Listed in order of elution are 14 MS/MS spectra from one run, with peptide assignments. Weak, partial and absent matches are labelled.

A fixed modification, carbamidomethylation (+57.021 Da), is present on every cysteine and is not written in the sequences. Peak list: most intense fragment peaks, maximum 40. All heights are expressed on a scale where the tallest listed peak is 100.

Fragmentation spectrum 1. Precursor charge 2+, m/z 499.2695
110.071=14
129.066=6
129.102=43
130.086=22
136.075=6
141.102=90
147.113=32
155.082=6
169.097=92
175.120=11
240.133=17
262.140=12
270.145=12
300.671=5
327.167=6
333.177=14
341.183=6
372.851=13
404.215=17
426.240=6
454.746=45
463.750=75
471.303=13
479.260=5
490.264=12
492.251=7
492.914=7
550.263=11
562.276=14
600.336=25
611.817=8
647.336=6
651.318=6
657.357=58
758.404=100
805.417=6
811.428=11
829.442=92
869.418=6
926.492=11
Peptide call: APATGPVAADK, 0.99
Precursor error: +0.4 ppm
Intensity explained: 85%
Order taken from the database: P6-V7
Fragment annotation:
758.404 y8
829.442 y9
169.097 b2
141.102 a2
463.750 y10^2
657.357 y7
454.746 y10-18^2
129.102 y1-18
147.113 y1
600.336 y6
130.086 y1-17
404.215 y4
240.133 b3
333.177 y3
270.145 internal PAT
262.140 y2
490.264 p-18^2
926.492 y10
811.428 y9-18
155.082 internal GP
327.167 internal PATG
341.183 b4
300.671 y6^2

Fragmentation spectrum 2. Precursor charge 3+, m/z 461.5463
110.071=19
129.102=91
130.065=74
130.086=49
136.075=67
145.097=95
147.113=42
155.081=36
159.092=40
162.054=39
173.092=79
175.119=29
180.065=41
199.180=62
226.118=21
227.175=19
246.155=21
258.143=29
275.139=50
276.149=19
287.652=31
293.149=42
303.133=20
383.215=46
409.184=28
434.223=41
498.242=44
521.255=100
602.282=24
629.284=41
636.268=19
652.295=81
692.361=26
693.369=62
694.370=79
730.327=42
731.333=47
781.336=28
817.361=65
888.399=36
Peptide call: AKESWEMSSAEK, 0.90
Precursor error: -0.9 ppm
Intensity explained: 30%
Order taken from the database: A1-W5, S9-E11
Fragment annotation:
521.255 y5
129.102 y1-18
652.295 y6
130.086 y1-17
731.333 b6
147.113 y1
434.223 y4
159.092 Imm-W
258.143 y2-18
781.336 y7

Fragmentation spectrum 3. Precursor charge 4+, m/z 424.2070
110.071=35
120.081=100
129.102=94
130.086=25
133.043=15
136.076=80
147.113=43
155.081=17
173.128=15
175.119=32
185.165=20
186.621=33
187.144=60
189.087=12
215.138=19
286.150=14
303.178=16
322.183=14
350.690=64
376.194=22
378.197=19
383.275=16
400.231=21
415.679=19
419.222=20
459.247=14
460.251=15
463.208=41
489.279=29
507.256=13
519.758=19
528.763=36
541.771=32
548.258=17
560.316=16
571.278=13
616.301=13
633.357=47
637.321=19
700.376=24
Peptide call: KISPFEHQTYCQR, 0.90
Precursor error: -3.1 ppm
Intensity explained: 30%
Order taken from the database: K1-Y10
Fragment annotation:
120.081 Imm-F
136.076 Imm-Y
463.208 y3
110.071 Imm-H
175.119 y1
303.178 y2
133.043 Imm-C(cam)
286.150 y2-17
616.301 b10^2

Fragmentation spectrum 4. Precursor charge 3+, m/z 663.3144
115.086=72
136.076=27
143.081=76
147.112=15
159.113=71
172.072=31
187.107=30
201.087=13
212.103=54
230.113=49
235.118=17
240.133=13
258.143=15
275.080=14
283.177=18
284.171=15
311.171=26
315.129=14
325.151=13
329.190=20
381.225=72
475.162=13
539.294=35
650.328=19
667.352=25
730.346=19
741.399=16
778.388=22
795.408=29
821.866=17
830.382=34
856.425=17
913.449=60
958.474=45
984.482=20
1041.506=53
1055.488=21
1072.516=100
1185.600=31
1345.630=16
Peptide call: AASVAENCINYQQGTPHK, 0.99
Precursor error: -0.2 ppm
Intensity explained: 81%
Order taken from the database: A5-E6, G14-T15
Fragment annotation:
1072.516 y9
143.081 b2
115.086 a2
381.225 y3
159.113 internal SV-28
212.103 b3-18
230.113 b3
958.474 y8
539.294 y5
830.382 y14^2
1185.600 y10
187.107 internal SV
795.408 y7
136.076 Imm-Y
311.171 b4-18
667.352 y6
778.388 y7-17
1055.488 y9-17
650.328 y6-17
730.346 y12^2
235.118 internal PH
821.866 y14-17^2
1345.630 y11
284.171 y2
147.112 y1
258.143 internal ASV
275.080 internal NC
315.129 internal AEN
240.133 internal ASV-18
201.087 internal AE
475.162 internal AENC
Further peaks fit a co-eluting peptide: GGGLGQGVQGDAGPR (2+, m/z 663.33): b3 172.072, y3 329.190, y9 856.425, y10 984.482, y11 1041.506

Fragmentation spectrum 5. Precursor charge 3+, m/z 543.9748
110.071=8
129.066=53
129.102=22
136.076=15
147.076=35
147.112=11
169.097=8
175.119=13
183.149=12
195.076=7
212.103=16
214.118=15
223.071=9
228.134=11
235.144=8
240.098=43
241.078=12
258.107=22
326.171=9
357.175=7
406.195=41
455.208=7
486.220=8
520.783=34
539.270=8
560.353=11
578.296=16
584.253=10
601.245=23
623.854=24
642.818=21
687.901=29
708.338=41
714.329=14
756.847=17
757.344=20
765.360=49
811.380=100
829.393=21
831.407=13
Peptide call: VYAQHAVSTLGISKR, 0.60
Fragment annotation:
136.076 Imm-Y
175.119 y1
560.353 y5
110.071 Imm-H
235.144 a2

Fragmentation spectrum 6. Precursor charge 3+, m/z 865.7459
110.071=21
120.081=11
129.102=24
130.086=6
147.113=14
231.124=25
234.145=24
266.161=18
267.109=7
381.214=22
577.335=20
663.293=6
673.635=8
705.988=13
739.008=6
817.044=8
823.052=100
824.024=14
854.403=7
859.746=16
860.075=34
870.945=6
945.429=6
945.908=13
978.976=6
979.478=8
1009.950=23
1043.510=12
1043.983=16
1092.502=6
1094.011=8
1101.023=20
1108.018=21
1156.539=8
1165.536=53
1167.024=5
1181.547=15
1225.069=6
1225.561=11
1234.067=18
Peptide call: KHEDESEAWLHRQNEEPVFSK, 0.99
Precursor error: +0.3 ppm
Intensity explained: 81%
Order taken from the database: S6-E7, A8-E15, P17-V18
Fragment annotation:
823.052 y20^3
1165.536 y19^2
860.075 p-17^3
234.145 y2
129.102 y1-18
1009.950 b16^2
381.214 y3
1108.018 b18^2
110.071 Imm-H
1101.023 y18^2
577.335 y5
1234.067 y20^2
266.161 b2
859.746 p-18^3
1181.547 b19^2
147.113 y1
1043.510 y17^2
1225.561 b20^2 isotope
120.081 Imm-F
979.478 y16^2 isotope
1156.539 y19-18^2
267.109 internal HE
945.429 b15^2
978.976 y16^2
130.086 y1-17
870.945 y14^2
1225.069 b20^2
1092.502 y18-17^2

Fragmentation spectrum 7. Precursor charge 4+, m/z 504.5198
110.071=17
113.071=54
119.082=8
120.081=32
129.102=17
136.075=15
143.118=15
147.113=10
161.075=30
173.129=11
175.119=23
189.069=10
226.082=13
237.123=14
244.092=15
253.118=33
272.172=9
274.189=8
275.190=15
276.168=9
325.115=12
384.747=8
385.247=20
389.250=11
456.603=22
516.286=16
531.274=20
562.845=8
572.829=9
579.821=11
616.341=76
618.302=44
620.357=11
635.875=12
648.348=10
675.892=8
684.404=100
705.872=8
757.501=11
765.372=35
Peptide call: GMGDSTVPEQQKVELLRK, 0.90
Precursor error: -0.8 ppm
Intensity explained: 28%
Order taken from the database: G1-M2, G3-V7, E9-K12, V13-R17
Fragment annotation:
684.404 y11^2
161.075 a2
456.603 y11^3
129.102 y1-18
635.875 y10^2
757.501 y6
189.069 b2
147.113 y1
562.845 y9-17^2
675.892 y11-17^2

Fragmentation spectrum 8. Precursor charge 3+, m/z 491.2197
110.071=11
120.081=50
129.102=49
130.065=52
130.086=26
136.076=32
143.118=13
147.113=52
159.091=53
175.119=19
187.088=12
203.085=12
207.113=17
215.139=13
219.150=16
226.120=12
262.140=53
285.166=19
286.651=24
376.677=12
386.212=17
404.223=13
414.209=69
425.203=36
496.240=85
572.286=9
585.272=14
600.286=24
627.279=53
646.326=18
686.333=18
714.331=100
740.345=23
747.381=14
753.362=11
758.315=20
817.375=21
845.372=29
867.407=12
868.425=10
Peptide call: RQEWNMMAYDK, 0.99
Precursor error: -0.8 ppm
Intensity explained: 67%
Order taken from the database: R1-Q2
Fragment annotation:
714.331 b5
496.240 y4
414.209 b3
627.279 y5
159.091 Imm-W
262.140 y2
147.113 y1
129.102 y1-18
425.203 y3
136.076 Imm-Y
845.372 b6
130.086 y1-17
600.286 b4
817.375 a6
758.315 y6
285.166 b2
686.333 a5
386.212 a3
203.085 internal MA

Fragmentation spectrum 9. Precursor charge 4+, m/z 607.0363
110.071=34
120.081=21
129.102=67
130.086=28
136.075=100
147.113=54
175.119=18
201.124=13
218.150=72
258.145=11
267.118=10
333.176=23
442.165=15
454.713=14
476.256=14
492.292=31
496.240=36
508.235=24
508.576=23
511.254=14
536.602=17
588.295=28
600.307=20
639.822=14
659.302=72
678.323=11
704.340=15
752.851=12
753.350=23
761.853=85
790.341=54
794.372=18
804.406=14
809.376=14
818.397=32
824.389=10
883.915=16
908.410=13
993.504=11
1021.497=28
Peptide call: AHRWQDNIKEEDIMYYDAK, 0.99
Precursor error: -0.3 ppm
Intensity explained: 76%
Order taken from the database: A1-D6, K9-E10
Fragment annotation:
136.075 Imm-Y
761.853 b12^2
659.302 y5
218.150 y2
129.102 y1-18
147.113 y1
790.341 y6
496.240 y4
110.071 Imm-H
818.397 b13^2
130.086 y1-17
1021.497 b8
508.235 b12^3
333.176 y3
794.372 b6
883.915 b14^2
704.340 b11^2
639.822 b10^2
511.254 b8^2
454.713 b7^2
908.410 b7
201.124 y2-17
752.851 b12-18^2
258.145 internal KE
993.504 a8

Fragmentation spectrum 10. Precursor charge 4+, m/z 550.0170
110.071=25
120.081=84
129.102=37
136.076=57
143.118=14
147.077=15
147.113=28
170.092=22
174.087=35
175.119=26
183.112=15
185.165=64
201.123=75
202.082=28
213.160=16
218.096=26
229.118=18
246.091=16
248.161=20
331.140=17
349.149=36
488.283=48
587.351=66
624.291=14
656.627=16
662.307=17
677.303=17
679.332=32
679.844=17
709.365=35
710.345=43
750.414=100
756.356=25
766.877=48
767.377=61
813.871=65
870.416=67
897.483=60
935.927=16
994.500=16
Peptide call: LVNMLDAVRENQHNMEQR, 0.90
Precursor error: -6.3 ppm
Intensity explained: 24%
Order taken from the database: L1-V2, A7-H13, N14-Q17
Fragment annotation:
870.416 y14^2
813.871 y13^2
185.165 a2
175.119 y1
756.356 y12^2
110.071 Imm-H
662.307 y16^3
677.303 y5
935.927 y15^2
213.160 b2
624.291 y15^3
Further peaks fit a co-eluting peptide: NSFYVALER (2+, m/z 549.78): b2 202.082, b3 349.149, y4 488.283, y5 587.351, y6 750.414, y7 897.483

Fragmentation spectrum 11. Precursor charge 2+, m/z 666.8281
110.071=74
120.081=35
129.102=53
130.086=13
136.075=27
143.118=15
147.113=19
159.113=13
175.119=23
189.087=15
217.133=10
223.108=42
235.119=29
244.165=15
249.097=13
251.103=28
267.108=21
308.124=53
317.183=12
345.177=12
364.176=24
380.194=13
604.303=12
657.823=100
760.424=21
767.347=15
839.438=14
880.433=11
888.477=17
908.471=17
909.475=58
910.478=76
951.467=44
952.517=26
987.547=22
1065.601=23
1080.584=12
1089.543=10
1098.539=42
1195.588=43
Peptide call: HPFALYGWGER, 0.99
Precursor error: +0.4 ppm
Intensity explained: 42%
Order taken from the database: Y6-E10
Fragment annotation:
657.823 p-18^2
110.071 Imm-H
951.467 y8
1195.588 y10
1098.539 y9
120.081 Imm-F
235.119 b2
136.075 Imm-Y
364.176 b3-18
175.119 y1
767.347 y6
880.433 y7

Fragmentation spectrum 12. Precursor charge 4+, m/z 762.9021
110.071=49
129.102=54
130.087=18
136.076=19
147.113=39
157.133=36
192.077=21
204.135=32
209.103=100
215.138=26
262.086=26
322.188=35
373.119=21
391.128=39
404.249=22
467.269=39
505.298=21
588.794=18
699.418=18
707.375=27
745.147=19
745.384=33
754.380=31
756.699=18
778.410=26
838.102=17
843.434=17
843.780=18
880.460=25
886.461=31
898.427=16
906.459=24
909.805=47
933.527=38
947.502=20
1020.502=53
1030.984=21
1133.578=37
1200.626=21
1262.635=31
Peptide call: AHLAQQDLDLAAEREAALQAPHVLSQPR, 0.90
Precursor error: -3.5 ppm
Intensity explained: 35%
Order taken from the database: A4-Q5, D7-A11, A12-A20, P21-H22, V23-R28
Fragment annotation:
209.103 b2
110.071 Imm-H
909.805 y25^3
467.269 y8^2
933.527 y8
322.188 b3
1200.626 y22^2
947.502 y26^3
745.147 y27^4
699.418 y6
588.794 b11^2
843.434 y23^3

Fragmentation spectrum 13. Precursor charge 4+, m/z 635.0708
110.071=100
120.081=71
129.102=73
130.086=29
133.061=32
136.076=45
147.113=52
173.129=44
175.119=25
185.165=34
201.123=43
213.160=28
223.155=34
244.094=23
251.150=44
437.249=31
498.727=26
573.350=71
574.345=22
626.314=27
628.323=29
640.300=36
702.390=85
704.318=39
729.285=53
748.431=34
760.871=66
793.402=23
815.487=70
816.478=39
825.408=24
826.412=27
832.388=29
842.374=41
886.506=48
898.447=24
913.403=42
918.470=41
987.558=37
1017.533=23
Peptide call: ILRYENEVLQLEEDERFEGR, 0.90
Precursor error: -0.7 ppm
Intensity explained: 20%
Order taken from the database: I1-E7, L9-Q10, L11-D14, E15-G19
Fragment annotation:
120.081 Imm-F
760.871 y12^2
136.076 Imm-Y
918.470 b7
640.300 y10^2
175.119 y1
1017.533 b8
793.402 y6

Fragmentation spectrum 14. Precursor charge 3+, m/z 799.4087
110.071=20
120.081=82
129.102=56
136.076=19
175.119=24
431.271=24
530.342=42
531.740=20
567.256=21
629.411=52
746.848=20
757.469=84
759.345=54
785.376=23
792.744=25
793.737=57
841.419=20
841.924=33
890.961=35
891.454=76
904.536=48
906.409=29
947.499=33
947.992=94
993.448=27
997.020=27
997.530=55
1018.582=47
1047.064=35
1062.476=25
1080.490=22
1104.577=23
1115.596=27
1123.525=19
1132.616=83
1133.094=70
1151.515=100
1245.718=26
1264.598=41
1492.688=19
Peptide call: ERLMNDFSSALNNFQVVQRK, 0.99
Precursor error: -1.0 ppm
Intensity explained: 63%
Order taken from the database: E1-D6, Q18-K20
Fragment annotation:
1151.515 b10
757.469 y6
1132.616 y9
120.081 Imm-F
793.737 p-17^3
129.102 y1-18
759.345 b6
629.411 y5
904.536 y7
1018.582 y8
530.342 y4
1264.598 b11
906.409 b7
993.448 b8
1115.596 y9-17
1245.718 y10
1062.476 b9-18
431.271 y3
1080.490 b9
567.256 b10-18^2
746.848 b13^2
531.740 b9-18^2
1492.688 b13
1123.525 a10

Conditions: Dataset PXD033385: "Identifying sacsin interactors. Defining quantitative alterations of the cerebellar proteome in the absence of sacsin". The study covers Homo sapiens and Mus musculus. Mouse cerebellum lysed in 8 M urea, in-solution trypsin digestion, label-free nLC-ESI-MS/MS on Orbitrap Exploris 480; sacsin immunoprecipitation eluates from differentiated SH-SY5Y cells analysed on Q Exactive HF. The protease used was trypsin. Ions fragmented via HCD.